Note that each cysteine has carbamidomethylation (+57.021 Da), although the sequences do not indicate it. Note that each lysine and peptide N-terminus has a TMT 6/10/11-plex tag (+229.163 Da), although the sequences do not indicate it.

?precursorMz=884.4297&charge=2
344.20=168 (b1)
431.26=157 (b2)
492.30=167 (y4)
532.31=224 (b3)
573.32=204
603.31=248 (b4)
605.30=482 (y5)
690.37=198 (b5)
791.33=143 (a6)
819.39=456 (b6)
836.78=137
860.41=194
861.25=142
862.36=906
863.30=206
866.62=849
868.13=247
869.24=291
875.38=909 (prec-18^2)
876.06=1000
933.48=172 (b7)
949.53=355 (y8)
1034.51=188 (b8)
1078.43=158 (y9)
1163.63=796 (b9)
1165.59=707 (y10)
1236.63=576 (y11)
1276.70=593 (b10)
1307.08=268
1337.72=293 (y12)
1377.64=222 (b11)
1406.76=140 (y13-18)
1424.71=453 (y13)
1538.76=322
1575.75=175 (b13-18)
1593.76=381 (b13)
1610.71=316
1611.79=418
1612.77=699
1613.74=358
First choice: NSTASENTEITSER 0.99
PTMs: only the fixed ones
Calculated mass: 1766.8485 Da
Matched intensity: 56%
Backbone bonds with an ion: 12 of 13
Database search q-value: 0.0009
Taxon: Mus musculus
Measured neutral mass: 1766.845 Da

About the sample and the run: Sample origin: Mus musculus. Sample conditions: strain: embryonic stem cells; material: cells; extract: CAPTURE2.0 biotin pull-down (biotinylated dCas9 with MIR-targeting sgRNAs). The digestion used trypsin. These are CID spectra acquired on Orbitrap Eclipse. MS2 resolution: low (0.5 m/z tolerance).